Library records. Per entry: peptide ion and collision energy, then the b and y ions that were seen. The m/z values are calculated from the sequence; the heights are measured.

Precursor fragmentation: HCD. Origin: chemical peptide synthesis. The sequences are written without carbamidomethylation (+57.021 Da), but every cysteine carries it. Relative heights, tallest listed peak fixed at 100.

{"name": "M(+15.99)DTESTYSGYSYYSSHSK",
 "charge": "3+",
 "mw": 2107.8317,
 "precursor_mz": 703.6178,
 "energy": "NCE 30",
 "peaks": [[147.1128, 5, "y1"], [234.1448, 7, "y2"], [263.0696, 51, "b2"], [364.1173, 12, "b3"], [371.2037, 7, "y3"], [436.2009, 7, "y7^2"], [458.2358, 20, "y4"], [479.7169, 15, "y8^2"], [493.1599, 13, "b4"], [545.2678, 55, "y5"], [561.2485, 5, "y9^2"], [580.1919, 5, "b5"], [589.7593, 21, "y10^2"], [633.2753, 15, "y11^2"], [708.3311, 87, "y6"], [714.8069, 14, "y12^2"], [808.8468, 18, "y14^2"], [871.3945, 53, "y7"], [873.3681, 8, "y15^2"], [923.8920, 7, "y16^2"], [958.4265, 100, "y8"], [988.3564, 5, "b9"], [1121.4899, 23, "y9"], [1178.5112, 36, "y10"], [1265.5433, 25, "y11"], [1428.6067, 5, "y12"]]}

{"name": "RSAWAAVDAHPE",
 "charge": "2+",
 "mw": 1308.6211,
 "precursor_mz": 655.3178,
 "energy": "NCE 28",
 "peaks": [[148.0604, 6, "y1"], [245.1132, 100, "y2"], [371.7034, 3, "b7^2"], [382.1721, 6, "y3"], [429.2169, 2, "b8^2"], [453.2092, 19, "y4"], [464.7354, 1, "b9^2"], [501.2568, 1, "b4"], [533.2649, 50, "b10^2"], [568.2361, 2, "y5"], [572.2939, 2, "b5"], [581.7913, 4, "b11^2"], [643.3311, 3, "b6"], [667.3046, 1, "y6"], [738.3417, 1, "y7"], [742.3995, 4, "b7"], [809.3788, 1, "y8"], [857.4265, 38, "b8"], [928.4636, 39, "b9"], [1065.5225, 58, "b10"], [1153.5272, 1, "y11"]]}

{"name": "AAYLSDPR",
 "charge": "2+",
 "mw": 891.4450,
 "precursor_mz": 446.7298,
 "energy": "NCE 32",
 "peaks": [[143.0815, 5, "b2"], [175.1190, 5, "y1"], [272.1717, 100, "y2"], [294.1610, 1, "y5^2"], [306.1448, 8, "b3"], [387.1987, 1, "y3"], [419.2289, 1, "b4"], [474.2307, 12, "y4"], [587.3148, 13, "y5"], [750.3781, 8, "y6"], [821.4152, 1, "y7"]]}

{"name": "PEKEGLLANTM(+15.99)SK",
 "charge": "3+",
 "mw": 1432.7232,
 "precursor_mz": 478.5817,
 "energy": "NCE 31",
 "peaks": [[147.1128, 37, "y1"], [227.1026, 14, "b2"], [234.1448, 8, "y2"], [327.6765, 16, "b6^2"], [355.1976, 8, "b3"], [381.1802, 15, "y3"], [384.2185, 18, "b7^2"], [482.2279, 24, "y4"], [527.2824, 8, "b10^2"], [541.2617, 9, "b5"], [596.2708, 70, "y5"], [604.3212, 21, "y11^2"], [654.3457, 36, "b6"], [667.3079, 100, "y6"], [668.8425, 22, "y12^2"], [780.3920, 23, "y7"]]}